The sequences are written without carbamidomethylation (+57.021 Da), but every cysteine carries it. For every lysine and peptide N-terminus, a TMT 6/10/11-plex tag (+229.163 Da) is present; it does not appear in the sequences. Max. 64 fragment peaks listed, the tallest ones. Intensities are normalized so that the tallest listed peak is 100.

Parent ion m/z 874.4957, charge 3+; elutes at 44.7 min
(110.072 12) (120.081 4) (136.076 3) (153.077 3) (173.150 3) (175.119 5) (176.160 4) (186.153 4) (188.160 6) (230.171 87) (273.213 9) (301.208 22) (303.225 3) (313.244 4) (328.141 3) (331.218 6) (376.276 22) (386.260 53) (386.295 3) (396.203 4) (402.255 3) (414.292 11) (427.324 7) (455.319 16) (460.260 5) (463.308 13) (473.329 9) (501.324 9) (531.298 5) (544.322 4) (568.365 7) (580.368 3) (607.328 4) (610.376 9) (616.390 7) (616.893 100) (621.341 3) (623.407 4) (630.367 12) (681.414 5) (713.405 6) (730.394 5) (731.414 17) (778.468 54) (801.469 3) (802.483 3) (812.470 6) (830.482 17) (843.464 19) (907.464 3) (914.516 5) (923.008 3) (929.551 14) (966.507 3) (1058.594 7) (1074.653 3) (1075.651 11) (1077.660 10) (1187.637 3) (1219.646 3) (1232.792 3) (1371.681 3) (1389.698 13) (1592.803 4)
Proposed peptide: ALSETVVEESDPKPAFSK (confidence 99%)
Molecular formula: C109[13C]12H196N23[15N]3O37
Monoisotopic mass: 2620.4568 Da
Intensity explained: 69%
Bond coverage: 16 of 17
Protein match: Volume-regulated anion channel subunit LRRC8A (Lrrc8a, Q80WG5)
Protein positions: 172-189
Protein's organism: Mus musculus
Stretches of unproven order: S10-D11
Explained peaks: 120.08 [imm. F], 230.17 [cleaved tag], 273.21 [a1], 301.21 [b1], 376.28 [y1], 386.30 [a2], 414.29 [b2], 427.32 [PK-CO internal], 455.32 [PK internal], 463.31 [y2], 473.33 [a3], 501.32 [b3], 568.37 [y6 2+], 610.38 [y3], 616.89 [y7 2+], 623.41 [PKPA internal], 630.37 [b4], 681.41 [y4], 713.41 [b5-H2O], 731.41 [b5], 778.47 [y5], 802.48 [a6], 812.47 [b6-H2O], 830.48 [b6], 929.55 [b7], 1058.59 [b8], 1187.64 [b9], 1371.68 [b11-H2O], 1389.70 [b11]
Apparently also in the isolation window: TAEAQLAYELQGAR [z=2] - 175.12 [y1], 402.26 [b2], 531.30 [b3], 544.32 [y5], 730.39 [b5], 907.46 [y8], 914.52 [b7], 1219.65 [y11]

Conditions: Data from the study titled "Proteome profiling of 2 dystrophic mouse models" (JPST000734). In terms of species, the sample is from Mus musculus. The proteins were cleaved with trypsin. Spectra were recorded on Q Exactive using HCD fragmentation.